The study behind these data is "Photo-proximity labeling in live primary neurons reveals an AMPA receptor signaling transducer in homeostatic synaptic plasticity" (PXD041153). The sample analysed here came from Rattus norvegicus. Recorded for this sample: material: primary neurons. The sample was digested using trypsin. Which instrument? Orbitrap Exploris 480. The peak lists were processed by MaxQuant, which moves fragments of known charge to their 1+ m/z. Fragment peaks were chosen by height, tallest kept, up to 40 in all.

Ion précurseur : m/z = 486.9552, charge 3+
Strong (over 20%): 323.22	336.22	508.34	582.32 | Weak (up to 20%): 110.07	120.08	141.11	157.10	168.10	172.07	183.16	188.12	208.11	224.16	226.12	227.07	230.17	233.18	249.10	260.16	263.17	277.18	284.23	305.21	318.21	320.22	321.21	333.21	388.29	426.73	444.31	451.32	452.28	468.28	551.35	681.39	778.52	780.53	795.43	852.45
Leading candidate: [TMTpro]-YNVNGVGK[TMTpro] (confidence 0.99)
Modifications: a TMTpro tag on the N-terminus and a TMTpro tag on K8
Calculated mass: 1457.8488 Da
Precursor error: -3.4 ppm
Cleavages seen: 7 of 7
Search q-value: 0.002
Organism: Rattus norvegicus
Precursor neutral mass: 1457.844 Da
Residues the ladder does not order: none
Fragment assignments: 305.21 (tag ion), 451.32 (y1+), 468.28 (b1+), 508.34 (y2+), 582.32 (b2+), 681.39 (b3+), 795.43 (b4+), 852.45 (b5+)